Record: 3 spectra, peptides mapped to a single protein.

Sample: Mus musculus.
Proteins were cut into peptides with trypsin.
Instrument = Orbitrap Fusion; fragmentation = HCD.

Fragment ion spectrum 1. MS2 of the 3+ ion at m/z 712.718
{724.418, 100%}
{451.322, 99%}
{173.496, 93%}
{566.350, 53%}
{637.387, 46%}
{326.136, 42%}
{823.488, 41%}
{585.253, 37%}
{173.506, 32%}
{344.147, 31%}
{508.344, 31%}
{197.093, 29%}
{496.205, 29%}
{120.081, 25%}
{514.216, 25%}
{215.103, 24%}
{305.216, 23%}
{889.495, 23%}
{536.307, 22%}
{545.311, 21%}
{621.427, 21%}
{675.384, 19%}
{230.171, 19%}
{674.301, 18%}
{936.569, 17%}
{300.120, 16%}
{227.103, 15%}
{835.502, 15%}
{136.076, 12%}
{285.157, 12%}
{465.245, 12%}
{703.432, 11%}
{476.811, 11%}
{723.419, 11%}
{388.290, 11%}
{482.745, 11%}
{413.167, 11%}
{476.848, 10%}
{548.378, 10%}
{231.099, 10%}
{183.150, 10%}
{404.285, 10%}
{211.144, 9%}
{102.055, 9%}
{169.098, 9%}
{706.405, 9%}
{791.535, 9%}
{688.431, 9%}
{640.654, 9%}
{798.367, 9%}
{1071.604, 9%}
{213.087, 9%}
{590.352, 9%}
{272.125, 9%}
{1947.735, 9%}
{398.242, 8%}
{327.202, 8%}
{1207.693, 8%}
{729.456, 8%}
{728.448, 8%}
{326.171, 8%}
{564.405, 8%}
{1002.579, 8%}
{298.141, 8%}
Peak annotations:
451.322,y1 +K[TMTpro]
566.350,y2 +D
637.387,y3 +A
724.418,y4 +S
823.488,y5 +V
936.569,y6 +L
1207.693,y9 +AAE
215.103,b2 +[Acetyl]-AT
344.147,b3 +E
674.301,b7
706.405,y4-H2O
723.419,y12-NH3++
197.093,b2-H2O
326.136,b3-H2O
413.167,b4-H2O
514.216,b5-H2O
585.253,b6-H2O
798.367,b9-H2O
213.087,TE-H2O internal
231.099,TE internal
272.125,AAE internal
285.157,AAAA internal
327.202,AAAI internal
102.055,immonium E
305.216,tag ion
Ranking:
1. [Acetyl]-ATESTAAAAIAAELVSADK[TMTpro], very high, 99%

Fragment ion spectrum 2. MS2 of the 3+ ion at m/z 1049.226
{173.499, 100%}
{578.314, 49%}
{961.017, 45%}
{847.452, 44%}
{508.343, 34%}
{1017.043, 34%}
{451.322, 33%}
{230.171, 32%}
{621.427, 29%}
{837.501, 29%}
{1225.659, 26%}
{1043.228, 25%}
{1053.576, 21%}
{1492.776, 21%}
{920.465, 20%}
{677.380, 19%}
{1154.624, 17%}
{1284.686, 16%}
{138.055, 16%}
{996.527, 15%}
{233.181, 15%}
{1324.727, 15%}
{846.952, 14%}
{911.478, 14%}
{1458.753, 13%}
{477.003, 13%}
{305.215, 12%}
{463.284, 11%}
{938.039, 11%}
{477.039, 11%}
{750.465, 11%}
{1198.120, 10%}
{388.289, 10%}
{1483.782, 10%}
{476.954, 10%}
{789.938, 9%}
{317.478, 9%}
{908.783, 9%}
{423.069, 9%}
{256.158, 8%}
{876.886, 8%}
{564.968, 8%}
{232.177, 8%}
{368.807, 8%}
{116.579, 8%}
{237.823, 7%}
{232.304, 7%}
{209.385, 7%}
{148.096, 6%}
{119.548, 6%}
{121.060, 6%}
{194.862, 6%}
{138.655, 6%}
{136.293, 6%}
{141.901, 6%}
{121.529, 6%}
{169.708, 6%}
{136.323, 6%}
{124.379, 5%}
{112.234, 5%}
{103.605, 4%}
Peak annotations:
451.322,y1 +K[TMTpro]
508.343,y2 +G
621.427,y3 +L
750.465,y4 +E
837.501,y5 +S
1053.576,y7 +SE
1154.624,y8 +T
1225.659,y9 +A
1324.727,y10 +V
1284.686,y19++
463.284,b2 +[TMTpro]-SA
578.314,b3 +D
677.380,b4 +V
920.465,b7 +GGE
789.938,b10++ +EPK[TMTpro]
847.452,b11++ +D
911.478,b12++ +Q
961.017,b13++ +V
996.527,b14++ +A
1198.120,y17-NH3++
1043.228,parent-H2O+++
305.215,tag ion
Ranking:
1. [TMTpro]-SADVGGEEPK[TMTpro]DQVATSESELGK[TMTpro], very high, 99%

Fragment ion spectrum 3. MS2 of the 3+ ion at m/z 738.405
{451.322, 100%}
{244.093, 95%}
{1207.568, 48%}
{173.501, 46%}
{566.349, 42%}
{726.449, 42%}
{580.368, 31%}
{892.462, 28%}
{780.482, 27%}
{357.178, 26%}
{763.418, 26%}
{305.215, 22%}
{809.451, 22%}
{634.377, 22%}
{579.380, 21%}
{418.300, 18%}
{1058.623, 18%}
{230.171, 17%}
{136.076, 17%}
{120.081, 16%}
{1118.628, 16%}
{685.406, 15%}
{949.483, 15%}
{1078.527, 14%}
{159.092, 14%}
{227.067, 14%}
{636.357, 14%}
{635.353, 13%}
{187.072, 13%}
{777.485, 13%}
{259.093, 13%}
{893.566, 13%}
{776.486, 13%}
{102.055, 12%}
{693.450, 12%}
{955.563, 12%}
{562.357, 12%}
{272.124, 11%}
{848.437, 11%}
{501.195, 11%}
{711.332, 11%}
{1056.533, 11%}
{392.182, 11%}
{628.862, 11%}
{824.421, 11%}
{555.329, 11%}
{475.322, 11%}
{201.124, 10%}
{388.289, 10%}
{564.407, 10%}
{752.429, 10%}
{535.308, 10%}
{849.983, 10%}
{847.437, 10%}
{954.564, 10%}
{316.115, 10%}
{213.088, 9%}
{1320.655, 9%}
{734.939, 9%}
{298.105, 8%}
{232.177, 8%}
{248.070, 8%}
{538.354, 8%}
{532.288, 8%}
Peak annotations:
451.322,y1 +K[TMTpro]
580.368,y2 +E
693.450,y3 +L
780.482,y4 +S
893.566,y5 +I
535.308,b2 +[TMTpro]-ET
634.377,b3 +V
763.418,b4 +E
892.462,b5 +E
949.483,b6 +G
1078.527,b7 +E
1207.568,b8 +E
1320.655,b9 +I
562.357,y2-H2O
298.105,EEG-H2O internal
316.115,EEG internal
102.055,immonium E
305.215,tag ion
Ranking:
1. [TMTpro]-ETVEEGEEIISLEK[TMTpro], very high, 99%

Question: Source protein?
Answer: Nuclear autoantigenic sperm protein (Nasp, Q99MD9).

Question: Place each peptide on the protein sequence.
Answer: ATESTAAAAIAAELVSADK (2-20), ETVEEGEEIISLEK (255-268), SADVGGEEPKDQVATSESELGK (304-325).

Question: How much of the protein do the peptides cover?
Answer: The protein has 773 residues and they cover 55 of them (7%).